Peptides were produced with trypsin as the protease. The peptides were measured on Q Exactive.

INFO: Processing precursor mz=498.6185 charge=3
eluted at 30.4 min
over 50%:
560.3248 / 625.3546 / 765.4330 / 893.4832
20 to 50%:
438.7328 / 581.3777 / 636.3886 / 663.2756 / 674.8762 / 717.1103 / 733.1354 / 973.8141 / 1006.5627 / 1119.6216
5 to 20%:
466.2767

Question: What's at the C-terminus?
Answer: Lysine (K)

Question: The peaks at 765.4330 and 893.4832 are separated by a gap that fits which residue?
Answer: A residue mass of 128.0586, that of glutamine (Q), matches the observed gap of 128.0502.

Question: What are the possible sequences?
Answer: SSSILIQEGLYRK
ID confidence: 0.99

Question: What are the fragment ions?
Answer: 438.7328: y7-NH3^2, 466.2767: y3, 560.3248: y9^2, 636.3886: y5, 765.4330: y6, 893.4832: y7, 1006.5627: y8

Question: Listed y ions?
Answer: y3, y5, y6, y7, y8 and y9.